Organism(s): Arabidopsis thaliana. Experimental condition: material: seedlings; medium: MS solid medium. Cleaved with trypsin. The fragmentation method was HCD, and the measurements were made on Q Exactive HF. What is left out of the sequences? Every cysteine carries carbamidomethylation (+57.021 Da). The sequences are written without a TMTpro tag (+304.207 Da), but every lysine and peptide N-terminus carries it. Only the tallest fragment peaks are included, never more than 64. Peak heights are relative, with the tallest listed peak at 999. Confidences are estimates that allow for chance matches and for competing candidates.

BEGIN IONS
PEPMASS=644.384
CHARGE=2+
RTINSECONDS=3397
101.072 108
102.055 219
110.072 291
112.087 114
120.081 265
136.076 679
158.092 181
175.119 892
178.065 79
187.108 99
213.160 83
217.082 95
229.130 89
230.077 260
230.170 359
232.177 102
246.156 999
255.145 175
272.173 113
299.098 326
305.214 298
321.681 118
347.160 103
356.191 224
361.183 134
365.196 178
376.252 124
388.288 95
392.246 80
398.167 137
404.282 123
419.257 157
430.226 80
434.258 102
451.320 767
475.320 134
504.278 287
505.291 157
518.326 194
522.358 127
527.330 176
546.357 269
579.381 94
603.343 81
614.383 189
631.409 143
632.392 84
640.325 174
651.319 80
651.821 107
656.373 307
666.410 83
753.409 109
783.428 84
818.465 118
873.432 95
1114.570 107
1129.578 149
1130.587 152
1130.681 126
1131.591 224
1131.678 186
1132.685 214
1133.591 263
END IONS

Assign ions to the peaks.
102.055 imm. E | 112.087 imm. R-NH3 | 158.092 y1-NH3 | 175.119 y1 | 255.145 y2-NH3 | 272.173 y2 | 305.214 tag ion | 404.282 b1 | 527.330 y5 | 614.383 b3-H2O | 632.392 b3 | 656.373 y6 | 818.465 b5

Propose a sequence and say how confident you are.
VLDEGVVPR - confident

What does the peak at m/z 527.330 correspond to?
What appears at m/z 527.330 is y5, namely the last 5 residues (GVVPR), charge 1+.

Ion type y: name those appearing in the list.
y1, y2, y5 and y6.